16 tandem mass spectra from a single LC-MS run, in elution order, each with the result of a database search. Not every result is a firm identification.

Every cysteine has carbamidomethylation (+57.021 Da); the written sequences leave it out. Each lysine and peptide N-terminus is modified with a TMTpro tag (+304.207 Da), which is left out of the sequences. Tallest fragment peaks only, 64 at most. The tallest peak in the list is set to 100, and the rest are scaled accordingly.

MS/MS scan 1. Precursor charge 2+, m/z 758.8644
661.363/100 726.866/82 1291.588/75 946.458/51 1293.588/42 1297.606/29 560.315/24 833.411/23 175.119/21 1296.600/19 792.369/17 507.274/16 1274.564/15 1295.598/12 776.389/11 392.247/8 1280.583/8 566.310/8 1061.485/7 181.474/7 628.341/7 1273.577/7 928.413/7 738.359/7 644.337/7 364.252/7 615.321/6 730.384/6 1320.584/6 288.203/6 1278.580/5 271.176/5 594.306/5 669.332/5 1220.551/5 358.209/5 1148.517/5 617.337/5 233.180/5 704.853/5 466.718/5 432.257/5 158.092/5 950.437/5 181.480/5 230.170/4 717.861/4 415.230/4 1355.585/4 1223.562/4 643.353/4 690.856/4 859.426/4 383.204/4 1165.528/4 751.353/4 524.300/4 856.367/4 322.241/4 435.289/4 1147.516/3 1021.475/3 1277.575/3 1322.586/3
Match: SDSM[Oxidation]DTGAGSIR - 0.99
PTMs: oxidation on M4
Mass error: -1.1 ppm
Taxon: Mus musculus
Specificity: one end was not made by the enzyme
Order taken from the database: G7-A8, G9-S10
Explained peaks:
158.09 y(1)-NH3
175.12 y(1)
271.18 y(2)-NH3
288.20 y(2)
358.21 y(3)-NH3
364.25 a(1)
392.25 b(1)
415.23 y(4)-NH3
432.26 y(4)
507.27 b(2)
560.32 y(6)
566.31 a(3)
594.31 b(3)
643.35 y(7)-H2O
644.34 y(7)-NH3
661.36 y(7)
726.87 precursor-CH4SO++
776.39 y(8)
792.37 b(5)-CH4SO
856.37 b(5)
859.43 y(9)-CH4SO
946.46 y(10)-CH4SO
950.44 b(7)-CH4SO
1021.48 b(8)-CH4SO
1061.49 y(11)-CH4SO
1165.53 b(10)-CH4SO

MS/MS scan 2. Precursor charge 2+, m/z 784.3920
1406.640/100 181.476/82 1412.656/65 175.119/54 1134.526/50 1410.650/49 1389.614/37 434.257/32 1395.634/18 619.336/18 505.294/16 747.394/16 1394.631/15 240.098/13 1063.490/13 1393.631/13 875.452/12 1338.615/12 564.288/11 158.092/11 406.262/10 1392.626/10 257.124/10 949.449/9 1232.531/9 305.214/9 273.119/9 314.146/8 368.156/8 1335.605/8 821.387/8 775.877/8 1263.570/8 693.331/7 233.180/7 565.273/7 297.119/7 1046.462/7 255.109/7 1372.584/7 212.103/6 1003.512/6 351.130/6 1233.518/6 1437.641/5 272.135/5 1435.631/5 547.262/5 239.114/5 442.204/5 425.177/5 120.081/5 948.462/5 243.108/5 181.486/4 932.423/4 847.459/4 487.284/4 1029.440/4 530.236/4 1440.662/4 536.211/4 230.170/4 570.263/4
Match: EANQQQQFN[Deamidated]R - 0.90 / EANQQQQ[Deamidated]FNR - 0.05
PTMs: deamidation on N9
Mass error: -1.1 ppm
Order taken from the database: Q7-N9
Explained peaks, assuming the first:
120.08 imm F
158.09 y(1)-NH3
175.12 y(1)
272.14 y(2)-H2O
273.12 y(2)-NH3
305.21 tag ion
314.15 ANQ internal
406.26 a(1)
434.26 b(1)
442.20 ANQQ internal
487.28 b(2)-H2O
505.29 b(2)
547.26 y(4)-H2O
565.27 y(4)
619.34 b(3)
693.33 y(5)
747.39 b(4)
775.88 precursor-NH3++
821.39 y(6)
847.46 a(5)
875.45 b(5)
932.42 y(7)-NH3
949.45 y(7)
1003.51 b(6)
1046.46 y(8)-NH3
1063.49 y(8)
1134.53 y(9)

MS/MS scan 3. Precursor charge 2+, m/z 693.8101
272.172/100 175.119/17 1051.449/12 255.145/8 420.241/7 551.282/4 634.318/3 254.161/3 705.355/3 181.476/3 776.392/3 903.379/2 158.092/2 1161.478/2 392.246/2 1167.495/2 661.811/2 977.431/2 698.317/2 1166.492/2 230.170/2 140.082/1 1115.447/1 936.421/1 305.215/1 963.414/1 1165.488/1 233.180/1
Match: N[Deamidated]MM[Oxidation]AACDPR - 0.98
PTMs: deamidation on N1 and oxidation on M3
Mass error: -0.4 ppm
Order taken from the database: A4-D7
Explained peaks:
158.09 y(1)-NH3
175.12 y(1)
254.16 y(2)-H2O
255.15 y(2)-NH3
272.17 y(2)
305.22 tag ion
392.25 a(1)
420.24 b(1)
551.28 b(2)
634.32 b(3)-CH4SO
661.81 precursor-CH4SO++
698.32 b(3)
705.36 b(4)-CH4SO
776.39 b(5)-CH4SO
903.38 y(8)-CH4SO
936.42 b(6)-CH4SO
1051.45 b(7)-CH4SO
1115.45 b(7)

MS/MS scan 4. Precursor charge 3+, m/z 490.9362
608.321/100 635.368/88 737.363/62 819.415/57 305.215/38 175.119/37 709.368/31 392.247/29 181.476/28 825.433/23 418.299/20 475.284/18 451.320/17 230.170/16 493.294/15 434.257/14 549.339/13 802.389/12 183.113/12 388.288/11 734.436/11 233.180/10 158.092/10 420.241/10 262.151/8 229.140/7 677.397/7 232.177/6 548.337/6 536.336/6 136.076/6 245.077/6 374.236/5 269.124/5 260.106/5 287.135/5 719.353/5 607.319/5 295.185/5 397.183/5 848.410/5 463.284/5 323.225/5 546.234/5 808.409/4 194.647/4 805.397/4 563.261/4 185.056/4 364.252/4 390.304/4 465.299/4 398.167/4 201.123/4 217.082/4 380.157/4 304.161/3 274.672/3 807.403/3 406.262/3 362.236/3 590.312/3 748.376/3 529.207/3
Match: STDEVDS[Dehydrated]K - 0.60 / STDEVD[Dehydrated]SK - 0.25
Explained peaks, assuming the first:
185.06 DS[Dehydrated] internal
217.08 TD internal
245.08 DE internal
305.22 tag ion
364.25 a(1)
392.25 b(1)
451.32 y(1)
465.30 a(2)
475.28 b(2)-H2O
493.29 b(2)
590.31 b(3)-H2O
608.32 b(3)
635.37 y(3)
709.37 a(4)
719.35 b(4)-H2O
734.44 y(4)
737.36 b(4)

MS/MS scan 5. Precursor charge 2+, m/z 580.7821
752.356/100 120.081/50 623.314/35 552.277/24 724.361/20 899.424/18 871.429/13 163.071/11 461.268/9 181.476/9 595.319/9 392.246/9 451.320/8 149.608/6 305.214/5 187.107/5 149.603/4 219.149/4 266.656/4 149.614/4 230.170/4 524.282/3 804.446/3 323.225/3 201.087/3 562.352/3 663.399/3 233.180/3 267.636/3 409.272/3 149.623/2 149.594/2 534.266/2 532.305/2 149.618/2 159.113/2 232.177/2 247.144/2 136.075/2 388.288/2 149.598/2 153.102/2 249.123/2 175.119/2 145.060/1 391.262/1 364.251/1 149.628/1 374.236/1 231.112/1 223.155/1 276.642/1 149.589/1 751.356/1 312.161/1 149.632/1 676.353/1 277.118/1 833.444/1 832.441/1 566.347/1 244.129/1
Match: SCAEFVSG - 0.99
PTMs: only the fixed ones
Mass error: -0.7 ppm
Taxon: Mus musculus
Specificity: one end was not made by the enzyme
Order taken from the database: S7-G8
Explained peaks:
120.08 imm F
145.06 y(2)-H2O
159.11 VS-CO internal
163.07 y(2)
187.11 VS internal
201.09 AE internal
219.15 FV-CO internal
244.13 y(3)-H2O
247.14 FV internal
249.12 EF-CO internal
277.12 EF internal
305.21 tag ion
364.25 a(1)
392.25 b(1)
524.28 a(2)
534.27 b(2)-H2O
552.28 b(2)
595.32 a(3)
623.31 b(3)
724.36 a(4)
752.36 b(4)
871.43 a(5)
899.42 b(5)

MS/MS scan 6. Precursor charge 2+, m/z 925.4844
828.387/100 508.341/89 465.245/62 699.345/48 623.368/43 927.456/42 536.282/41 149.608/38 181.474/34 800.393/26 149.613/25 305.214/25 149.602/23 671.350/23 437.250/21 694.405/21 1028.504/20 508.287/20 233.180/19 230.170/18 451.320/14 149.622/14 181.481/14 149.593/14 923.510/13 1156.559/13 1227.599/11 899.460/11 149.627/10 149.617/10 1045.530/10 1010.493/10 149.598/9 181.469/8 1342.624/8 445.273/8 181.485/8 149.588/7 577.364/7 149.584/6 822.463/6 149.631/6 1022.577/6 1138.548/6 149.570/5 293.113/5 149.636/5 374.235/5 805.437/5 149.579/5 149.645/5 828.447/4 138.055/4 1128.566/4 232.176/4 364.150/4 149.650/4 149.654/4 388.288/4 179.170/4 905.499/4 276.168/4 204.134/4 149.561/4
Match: CAYEVTQAN[Deamidated]GK - 0.99
PTMs: deamidation on N9
Mass error: +0.3 ppm
Taxon: Homo sapiens
Order taken from the database: none
Explained peaks:
293.11 YE internal
305.21 tag ion
364.15 AYE internal
437.25 a(1)
451.32 y(1)
465.25 b(1)
508.29 a(2)
508.34 y(2)
536.28 b(2)
623.37 y(3)
671.35 a(3)
694.41 y(4)
699.35 b(3)
800.39 a(4)
805.44 y(5)-NH3
822.46 y(5)
828.39 b(4)
899.46 a(5)
905.50 y(6)-H2O
923.51 y(6)
927.46 b(5)
1010.49 b(6)-H2O
1022.58 y(7)
1028.50 b(6)
1128.57 a(7)
1138.55 b(7)-H2O
1156.56 b(7)
1227.60 b(8)
1342.62 b(9)

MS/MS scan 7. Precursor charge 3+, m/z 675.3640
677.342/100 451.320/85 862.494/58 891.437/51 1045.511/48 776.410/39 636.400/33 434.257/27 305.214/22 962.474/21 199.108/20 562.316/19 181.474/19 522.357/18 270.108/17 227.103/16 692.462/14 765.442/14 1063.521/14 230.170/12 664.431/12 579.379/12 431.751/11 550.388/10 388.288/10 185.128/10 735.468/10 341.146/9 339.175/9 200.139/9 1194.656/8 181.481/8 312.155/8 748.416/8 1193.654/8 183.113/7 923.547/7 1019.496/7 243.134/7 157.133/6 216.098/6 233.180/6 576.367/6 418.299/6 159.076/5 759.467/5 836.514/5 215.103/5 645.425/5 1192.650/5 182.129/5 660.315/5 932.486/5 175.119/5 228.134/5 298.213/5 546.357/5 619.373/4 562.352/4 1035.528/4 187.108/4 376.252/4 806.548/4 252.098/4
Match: EQDVDATVPENAK - 0.99
PTMs: only the fixed ones
Mass error: -0.9 ppm
Taxon: Mus musculus
Order taken from the database: none
Explained peaks:
187.11 DV-CO internal
199.11 PE-CO internal
215.10 DV internal
227.10 PE internal
305.21 tag ion
341.15 PEN internal
431.75 y(5)++
434.26 b(1)
451.32 y(1)
522.36 y(2)
562.32 b(2)
619.37 y(3)-NH3
636.40 y(3)
660.32 b(3)-NH3
677.34 b(3)
748.42 y(4)-NH3
765.44 y(4)
776.41 b(4)
862.49 y(5)
891.44 b(5)
962.47 b(6)
1035.53 a(7)
1045.51 b(7)-H2O
1063.52 b(7)

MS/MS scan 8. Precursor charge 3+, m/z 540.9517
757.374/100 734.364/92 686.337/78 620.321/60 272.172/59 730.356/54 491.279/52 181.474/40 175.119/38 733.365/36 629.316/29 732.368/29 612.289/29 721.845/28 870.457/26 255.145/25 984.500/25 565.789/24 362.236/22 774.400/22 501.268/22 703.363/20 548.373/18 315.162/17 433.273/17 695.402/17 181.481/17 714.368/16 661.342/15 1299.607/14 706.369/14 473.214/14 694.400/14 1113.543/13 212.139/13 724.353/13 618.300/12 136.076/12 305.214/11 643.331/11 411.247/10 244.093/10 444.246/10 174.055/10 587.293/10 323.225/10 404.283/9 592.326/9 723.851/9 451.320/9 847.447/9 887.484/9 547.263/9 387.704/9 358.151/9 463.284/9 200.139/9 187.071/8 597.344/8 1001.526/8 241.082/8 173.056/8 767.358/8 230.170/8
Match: GEENLAGW[Dioxidation]RPR - 0.90
PTMs: dioxidation on W8
Mass error: -0.5 ppm
Order taken from the database: G7-R9
Explained peaks:
175.12 y(1)
244.09 EN internal
255.15 y(2)-NH3
272.17 y(2)
305.21 tag ion
315.16 y(4)-NH3++
362.24 b(1)
387.70 y(6)++
411.25 y(3)-NH3
444.25 y(7)++
463.28 a(2)
491.28 b(2)
501.27 y(8)++
565.79 y(9)++
592.33 a(3)
620.32 b(3)
629.32 y(4)-NH3
686.34 y(5)-NH3
703.36 y(5)
706.37 a(4)
734.36 b(4)
757.37 y(6)-NH3
774.40 y(6)
847.45 b(5)
870.46 y(7)-NH3
887.48 y(7)
984.50 y(8)-NH3
1001.53 y(8)
1113.54 y(9)-NH3

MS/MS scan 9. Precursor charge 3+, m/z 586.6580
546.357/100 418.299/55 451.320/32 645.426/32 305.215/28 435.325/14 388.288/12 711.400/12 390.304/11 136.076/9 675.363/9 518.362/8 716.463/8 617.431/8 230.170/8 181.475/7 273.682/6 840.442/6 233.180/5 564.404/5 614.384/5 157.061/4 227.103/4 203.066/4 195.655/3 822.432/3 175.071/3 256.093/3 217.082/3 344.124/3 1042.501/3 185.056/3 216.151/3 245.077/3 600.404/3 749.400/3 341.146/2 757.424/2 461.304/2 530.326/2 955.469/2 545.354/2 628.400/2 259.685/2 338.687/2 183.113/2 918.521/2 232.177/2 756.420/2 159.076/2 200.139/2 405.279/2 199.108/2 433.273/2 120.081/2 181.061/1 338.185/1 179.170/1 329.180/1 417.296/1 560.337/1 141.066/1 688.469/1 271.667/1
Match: LQVASDEN[Ammonia-loss]YK - 0.75
Explained peaks:
136.08 imm Y
141.07 AS-H2O internal
159.08 AS internal
175.07 SD-CO internal
185.06 SD-H2O internal
203.07 SD internal
217.08 DE-CO internal
245.08 DE internal
305.22 tag ion
390.30 a(1)
418.30 b(1)
451.32 y(1)
518.36 a(2)
546.36 b(2)
614.38 y(2)
617.43 a(3)
628.40 b(3)-NH3
645.43 b(3)
688.47 a(4)
711.40 y(3)
716.46 b(4)
822.43 y(4)-H2O
840.44 y(4)
918.52 b(6)
955.47 y(5)
1042.50 y(6)

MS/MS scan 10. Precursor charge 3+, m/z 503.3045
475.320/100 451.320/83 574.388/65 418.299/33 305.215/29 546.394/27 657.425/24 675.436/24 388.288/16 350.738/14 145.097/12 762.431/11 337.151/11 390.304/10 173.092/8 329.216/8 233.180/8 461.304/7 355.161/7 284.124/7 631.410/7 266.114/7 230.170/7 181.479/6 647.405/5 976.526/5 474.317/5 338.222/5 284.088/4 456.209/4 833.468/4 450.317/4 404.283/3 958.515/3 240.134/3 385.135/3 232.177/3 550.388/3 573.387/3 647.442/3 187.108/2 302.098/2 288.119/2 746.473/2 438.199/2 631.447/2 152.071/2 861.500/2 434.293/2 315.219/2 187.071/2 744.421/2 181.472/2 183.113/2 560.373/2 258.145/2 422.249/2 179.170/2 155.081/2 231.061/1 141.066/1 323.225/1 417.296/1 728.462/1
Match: unassigned

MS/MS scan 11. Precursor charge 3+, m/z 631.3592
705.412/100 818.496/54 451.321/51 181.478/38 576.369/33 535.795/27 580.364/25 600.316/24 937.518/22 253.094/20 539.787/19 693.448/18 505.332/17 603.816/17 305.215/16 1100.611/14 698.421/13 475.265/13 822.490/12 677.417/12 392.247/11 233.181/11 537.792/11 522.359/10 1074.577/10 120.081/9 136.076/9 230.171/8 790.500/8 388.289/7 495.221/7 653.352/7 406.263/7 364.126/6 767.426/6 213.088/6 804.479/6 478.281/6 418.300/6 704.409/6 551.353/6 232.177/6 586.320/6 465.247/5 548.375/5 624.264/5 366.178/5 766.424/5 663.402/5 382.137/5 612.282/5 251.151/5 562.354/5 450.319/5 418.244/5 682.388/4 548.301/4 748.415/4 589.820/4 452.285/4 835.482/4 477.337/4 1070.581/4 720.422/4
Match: SLAELHDELEK - 0.99
PTMs: only the fixed ones
Mass error: +0.5 ppm
Specificity: one end was not made by the enzyme
Order taken from the database: none
Explained peaks:
251.15 LH internal
253.09 HD internal
305.22 tag ion
364.13 HDE-H2O internal
366.18 LHD internal
382.14 HDE internal
392.25 b(1)
451.32 y(1)
477.34 a(2)
478.28 b(6)++
495.22 ELHD internal
505.33 b(2)
535.80 b(7)++
537.79 y(6)++
548.38 a(3)
562.35 y(2)-H2O
576.37 b(3)
580.36 y(2)
600.32 b(8)++
677.42 a(4)
693.45 y(3)
705.41 b(4)
790.50 a(5)
804.48 y(4)-H2O
818.50 b(5)
822.49 y(4)
937.52 y(5)
1070.58 b(7)
1074.58 y(6)

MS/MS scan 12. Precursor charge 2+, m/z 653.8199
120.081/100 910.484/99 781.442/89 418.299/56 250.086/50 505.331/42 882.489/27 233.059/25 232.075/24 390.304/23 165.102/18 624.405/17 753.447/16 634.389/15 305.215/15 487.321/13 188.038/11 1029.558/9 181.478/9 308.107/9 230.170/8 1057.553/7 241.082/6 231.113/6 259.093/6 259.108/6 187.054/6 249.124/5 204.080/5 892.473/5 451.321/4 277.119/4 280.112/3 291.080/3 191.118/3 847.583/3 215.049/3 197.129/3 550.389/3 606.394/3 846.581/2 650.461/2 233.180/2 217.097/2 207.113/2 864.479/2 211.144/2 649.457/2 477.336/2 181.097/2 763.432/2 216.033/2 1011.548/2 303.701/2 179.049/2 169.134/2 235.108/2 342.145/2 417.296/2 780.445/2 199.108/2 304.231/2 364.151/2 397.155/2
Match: ISFEEFCA - 0.95
PTMs: only the fixed ones
Mass error: +1.3 ppm
Specificity: one end was not made by the enzyme
Order taken from the database: F3-E4, C7-A8
Explained peaks:
120.08 imm F
207.11 SF-CO internal
217.10 SF-H2O internal
232.08 y(2)-H2O
235.11 SF internal
241.08 EE-H2O internal
249.12 FE-CO internal
250.09 y(2)
259.09 EE internal
259.11 FE-H2O internal
277.12 FE internal
280.11 FC-CO internal
305.22 tag ion
308.11 FC internal
364.15 SFE internal
390.30 a(1)
397.16 y(3)
418.30 b(1)
477.34 a(2)
487.32 b(2)-H2O
505.33 b(2)
624.41 a(3)
634.39 b(3)-H2O
753.45 a(4)
763.43 b(4)-H2O
781.44 b(4)
882.49 a(5)
892.47 b(5)-H2O
910.48 b(5)
1029.56 a(6)
1057.55 b(6)

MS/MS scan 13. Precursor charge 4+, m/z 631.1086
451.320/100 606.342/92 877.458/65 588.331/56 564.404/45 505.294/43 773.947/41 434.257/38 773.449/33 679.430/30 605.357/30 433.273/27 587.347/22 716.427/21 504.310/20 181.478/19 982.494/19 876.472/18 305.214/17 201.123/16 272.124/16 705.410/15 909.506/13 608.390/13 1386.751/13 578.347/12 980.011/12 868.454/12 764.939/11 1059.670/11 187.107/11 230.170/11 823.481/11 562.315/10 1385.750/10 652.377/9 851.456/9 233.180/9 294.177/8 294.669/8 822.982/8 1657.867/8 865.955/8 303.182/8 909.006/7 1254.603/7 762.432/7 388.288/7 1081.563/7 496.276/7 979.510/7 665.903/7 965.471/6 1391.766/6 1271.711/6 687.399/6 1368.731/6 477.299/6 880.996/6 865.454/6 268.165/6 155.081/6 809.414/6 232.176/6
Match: Q[Deamidated]ATVGDVNTDRPGLLDLK - 0.85
PTMs: deamidation on Q1
Mass error: +0.3 ppm
Taxon: Mus musculus
Order taken from the database: P12-L14
Explained peaks:
155.08 PG internal
201.12 TV internal
268.17 PGL internal
272.12 VGD internal
305.21 tag ion
434.26 b(1)
451.32 y(1)
477.30 a(2)
496.28 PGLLD internal
505.29 b(2)
564.40 y(2)
578.35 a(3)
588.33 b(3)-H2O
606.34 b(3)
608.39 y(8)++
665.90 y(9)++
679.43 y(3)
687.40 b(4)-H2O
705.41 b(4)
716.43 y(10)++
762.43 b(5)
764.94 y(11)-NH3++
773.45 y(11)++
773.95 y(11)++ 13C
822.98 y(12)++
823.48 y(12)++ 13C
865.45 b(14)++
865.96 b(14)++ 13C
877.46 b(6)
909.01 y(14)++
909.51 y(14)++ 13C
979.51 b(16)++
980.01 b(16)++ 13C
1059.67 y(7)

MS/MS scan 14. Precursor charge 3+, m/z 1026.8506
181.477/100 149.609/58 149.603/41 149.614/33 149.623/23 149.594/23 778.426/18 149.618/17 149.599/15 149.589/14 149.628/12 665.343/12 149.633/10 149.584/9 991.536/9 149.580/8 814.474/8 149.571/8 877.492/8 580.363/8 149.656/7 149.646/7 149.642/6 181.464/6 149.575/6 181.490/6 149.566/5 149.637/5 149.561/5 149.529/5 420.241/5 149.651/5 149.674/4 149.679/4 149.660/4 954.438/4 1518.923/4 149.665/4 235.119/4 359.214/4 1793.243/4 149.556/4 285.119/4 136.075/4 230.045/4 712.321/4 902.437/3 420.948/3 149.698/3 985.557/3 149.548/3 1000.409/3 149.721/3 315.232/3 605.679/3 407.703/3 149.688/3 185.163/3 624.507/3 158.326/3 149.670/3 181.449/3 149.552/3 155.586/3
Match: DSTGLVNYLTDDLN[Deamidated]SYTSPHEK - 0.85
PTMs: deamidation on N14
Mass error: -0.9 ppm
Taxon: Mus musculus
Order taken from the database: S2-G4, Y8-S18, E21-K22
Explained peaks:
136.08 imm Y
359.21 y(3)++
420.24 b(1)
580.36 y(2)
665.34 b(4)
778.43 b(5)
814.47 y(4)
877.49 b(6)
991.54 b(7)

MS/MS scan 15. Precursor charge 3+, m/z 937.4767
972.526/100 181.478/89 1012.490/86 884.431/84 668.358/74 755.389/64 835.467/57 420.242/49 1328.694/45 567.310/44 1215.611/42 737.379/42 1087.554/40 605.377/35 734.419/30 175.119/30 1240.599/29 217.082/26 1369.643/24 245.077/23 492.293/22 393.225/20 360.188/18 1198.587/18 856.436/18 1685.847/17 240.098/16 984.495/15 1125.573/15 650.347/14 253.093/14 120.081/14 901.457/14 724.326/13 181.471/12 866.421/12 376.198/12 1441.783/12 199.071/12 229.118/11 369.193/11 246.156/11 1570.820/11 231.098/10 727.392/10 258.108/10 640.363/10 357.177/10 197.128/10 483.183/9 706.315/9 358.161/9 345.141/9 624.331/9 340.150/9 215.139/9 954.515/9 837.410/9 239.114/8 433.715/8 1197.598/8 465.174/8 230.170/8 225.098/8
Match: DFTSEQIDEILQN[Deamidated]HTEIVFAR - 0.99
PTMs: deamidation on N13
Mass error: -0.4 ppm
Order taken from the database: none
Explained peaks:
120.08 imm F
175.12 y(1)
199.07 SE-H2O internal
217.08 SE internal
225.10 N[Deamidated]H-CO internal
229.12 ID internal
231.10 TE internal
239.11 HT internal
240.10 EQ-H2O internal
245.08 DE internal
246.16 y(2)
253.09 N[Deamidated]H internal
258.11 EQ internal
340.15 IDE-H2O internal
345.14 SEQ internal
357.18 QID internal
358.16 IDE internal
376.20 y(3)-NH3
393.23 y(3)
420.24 b(1)
483.18 N[Deamidated]HTE internal
492.29 y(4)
567.31 b(2)
605.38 y(5)
640.36 a(3)
650.35 b(3)-H2O
668.36 b(3)
727.39 a(4)
734.42 y(6)
737.38 b(4)-H2O
755.39 b(4)
835.47 y(7)
856.44 a(5)
866.42 b(5)-H2O
884.43 b(5)
954.52 y(8)-H2O
972.53 y(8)
984.50 a(6)
1012.49 b(6)
1087.55 y(9)
1125.57 b(7)
1197.60 y(10)-H2O
1198.59 y(10)-NH3
1215.61 y(10)
1240.60 b(8)
1328.69 y(11)
1369.64 b(9)
1441.78 y(12)
1570.82 y(13)
1685.85 y(14)

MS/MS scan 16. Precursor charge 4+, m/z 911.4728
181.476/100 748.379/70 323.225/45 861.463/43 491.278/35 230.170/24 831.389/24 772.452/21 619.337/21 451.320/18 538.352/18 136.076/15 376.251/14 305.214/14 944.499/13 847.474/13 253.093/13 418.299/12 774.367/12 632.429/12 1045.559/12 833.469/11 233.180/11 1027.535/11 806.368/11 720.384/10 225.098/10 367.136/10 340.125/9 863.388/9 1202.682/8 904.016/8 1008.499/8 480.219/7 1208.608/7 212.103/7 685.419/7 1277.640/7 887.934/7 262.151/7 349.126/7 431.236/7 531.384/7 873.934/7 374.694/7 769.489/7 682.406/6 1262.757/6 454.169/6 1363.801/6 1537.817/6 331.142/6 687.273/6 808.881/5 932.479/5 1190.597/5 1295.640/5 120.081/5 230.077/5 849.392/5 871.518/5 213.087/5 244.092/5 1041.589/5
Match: ADQELM[Oxidation]TYSHDNIICGITSVSFSKSGR with an M+2 precursor - 0.80
Explained peaks:
120.08 imm F
136.08 imm Y
305.21 tag ion
331.14 ICG internal
340.13 SHD internal
367.14 HDN internal
376.25 b(1)
454.17 SHDN internal
480.22 HDNI internal
491.28 b(2)
619.34 b(3)
720.38 a(4)
748.38 b(4)
806.37 b(11)++
833.47 a(5)
861.46 b(5)
863.39 b(12)++
944.50 b(6)-CH4SO
1008.50 b(6)
1208.61 b(8)-CH4SO
1295.64 b(9)-CH4SO

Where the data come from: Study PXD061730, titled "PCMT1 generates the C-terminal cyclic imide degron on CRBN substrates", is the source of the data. Species listed for the study: Homo sapiens and Mus musculus. The study tests whether the enzyme PCMT1 forms the C-terminal cyclic imide degron recognised by cereblon (CRBN), and how PCMT1 and CRBN regulate substrates such as GLUL and PPA1. The deposited runs are high-pH fractions of one TMT-multiplexed proteome of hippocampus from wild-type and Crbn knockout mice, with 4 mice per genotype. The sample: run type: fraction series; material: hippocampus; tmt channels: wild type and Crbn knockout mice (4 each); fraction: 4. The enzyme used for digestion was trypsin. Recorded with HCD fragmentation (instrument: Orbitrap Eclipse).